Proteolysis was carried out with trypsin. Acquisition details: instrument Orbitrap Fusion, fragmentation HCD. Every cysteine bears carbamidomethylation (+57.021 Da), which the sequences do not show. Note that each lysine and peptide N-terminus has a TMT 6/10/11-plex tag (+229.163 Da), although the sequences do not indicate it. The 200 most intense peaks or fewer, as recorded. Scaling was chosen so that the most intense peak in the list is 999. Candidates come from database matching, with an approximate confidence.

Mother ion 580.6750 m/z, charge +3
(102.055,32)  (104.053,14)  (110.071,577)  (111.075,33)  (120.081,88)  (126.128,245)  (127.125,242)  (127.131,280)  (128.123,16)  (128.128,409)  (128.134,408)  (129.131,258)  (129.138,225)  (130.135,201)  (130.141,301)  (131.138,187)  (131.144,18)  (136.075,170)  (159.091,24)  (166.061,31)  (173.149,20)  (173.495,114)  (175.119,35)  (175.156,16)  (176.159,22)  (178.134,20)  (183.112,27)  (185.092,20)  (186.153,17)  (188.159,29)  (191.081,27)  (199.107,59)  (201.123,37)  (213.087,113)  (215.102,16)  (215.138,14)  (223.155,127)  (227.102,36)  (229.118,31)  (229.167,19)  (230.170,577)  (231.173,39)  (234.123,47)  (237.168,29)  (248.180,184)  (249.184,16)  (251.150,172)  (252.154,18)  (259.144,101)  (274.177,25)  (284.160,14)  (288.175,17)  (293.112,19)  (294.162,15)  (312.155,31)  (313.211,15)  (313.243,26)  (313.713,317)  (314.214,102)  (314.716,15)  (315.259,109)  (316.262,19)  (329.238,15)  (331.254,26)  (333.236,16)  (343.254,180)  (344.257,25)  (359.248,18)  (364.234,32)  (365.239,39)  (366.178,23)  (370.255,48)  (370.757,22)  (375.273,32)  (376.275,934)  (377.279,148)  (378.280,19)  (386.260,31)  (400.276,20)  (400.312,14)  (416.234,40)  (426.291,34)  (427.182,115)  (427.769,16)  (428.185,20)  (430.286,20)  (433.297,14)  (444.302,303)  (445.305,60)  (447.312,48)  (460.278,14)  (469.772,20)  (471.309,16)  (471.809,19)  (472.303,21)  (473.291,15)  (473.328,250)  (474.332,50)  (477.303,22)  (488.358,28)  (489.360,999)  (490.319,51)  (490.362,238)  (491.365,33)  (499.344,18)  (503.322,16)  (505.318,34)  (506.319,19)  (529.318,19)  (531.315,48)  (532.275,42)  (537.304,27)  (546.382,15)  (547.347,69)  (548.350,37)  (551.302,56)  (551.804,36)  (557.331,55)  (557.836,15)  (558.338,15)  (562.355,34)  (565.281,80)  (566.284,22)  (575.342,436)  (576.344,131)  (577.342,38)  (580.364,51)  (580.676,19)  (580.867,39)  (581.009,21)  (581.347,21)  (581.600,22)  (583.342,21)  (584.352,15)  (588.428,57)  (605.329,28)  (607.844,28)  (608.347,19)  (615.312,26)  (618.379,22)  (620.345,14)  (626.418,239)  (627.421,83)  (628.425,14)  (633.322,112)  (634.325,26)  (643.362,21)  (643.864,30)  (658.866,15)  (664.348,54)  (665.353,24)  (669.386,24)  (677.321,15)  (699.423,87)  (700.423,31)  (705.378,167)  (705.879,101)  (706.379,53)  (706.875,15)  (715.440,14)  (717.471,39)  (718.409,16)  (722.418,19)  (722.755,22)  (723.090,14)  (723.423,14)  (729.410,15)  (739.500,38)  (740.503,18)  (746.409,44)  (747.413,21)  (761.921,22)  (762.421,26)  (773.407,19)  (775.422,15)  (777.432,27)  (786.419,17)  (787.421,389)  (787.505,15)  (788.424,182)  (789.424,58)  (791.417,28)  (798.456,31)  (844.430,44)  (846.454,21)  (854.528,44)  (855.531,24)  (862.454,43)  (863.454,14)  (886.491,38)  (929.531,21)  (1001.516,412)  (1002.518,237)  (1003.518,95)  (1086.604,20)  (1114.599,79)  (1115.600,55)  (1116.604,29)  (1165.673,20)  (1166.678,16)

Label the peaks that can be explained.
489.360: y2, 376.275: y1, 110.071: imm(H), 230.170: intact tag, 575.342: b3, 1001.516: b7, 128.128: tag reporter, 128.134: tag reporter, 787.421: b5, 313.713: y3 2+, 444.302: b2, 130.141: tag reporter, 127.131: tag reporter, 129.131: tag reporter, 126.128: tag reporter, 127.125: tag reporter, 626.418: y3, 490.362: y2 iso1, 1002.518: b7 iso1, 129.138: tag reporter, 130.135: tag reporter, 131.138: tag reporter, 788.424: b5 iso1, 343.254: b1, 251.150: int(LH), 377.279: y1 iso1, 576.344: b3 iso1, 223.155: int(LH-CO), 427.182: int(PDVD), 213.087: int(PD), 315.259: a1, 314.214: y3 2+ iso1, 1003.518: b7 iso2, 627.421: y3 iso1, 1114.599: b8, 547.347: a3, 445.305: b2 iso1, 789.424: b5 iso2, 557.331: b3-H2O, 1115.600: b8 iso1, 370.255: y4 2+, 854.528: y5, 231.173: intact tag iso1, 577.342: b3 iso2, 739.500: y4, 886.491: b6, 201.123: int(DL-CO), 548.350: a3 iso1, 426.291: b2-H2O, 491.365: y2 iso2, 111.075: imm(H) iso1, 364.234: int(LHL), 312.155: int(PDV), 229.118: int(DL), 1116.604: b8 iso2, 344.257: b1 iso1, 855.531: y5 iso1, 366.178: int(DLH), 477.303: y6 2+, 370.757: y4 2+ iso1, 581.347: p 3+ iso2, 583.342: y8 2+, 581.009: p 3+ iso1, 185.092: int(PD-CO), 1165.673: y8, 1086.604: a8, 428.185: int(PDVD) iso1, 316.262: a1 iso1, 378.280: y1 iso2, 580.676: p 3+, 740.503: y4 iso1, 359.248: y1-NH3, 252.154: int(LH) iso1, 131.144: tag reporter, 427.769: y5 2+, 1166.678: y8 iso1, 215.102: int(DV), 128.123: tag reporter, 677.321: int(PDVDLH), 314.716: y3 2+ iso2, 558.338: b3-H2O iso1, 628.425: y3 iso2, 104.053: imm(M)

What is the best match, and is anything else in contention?
1. ITMPDVDLHLK: 0.99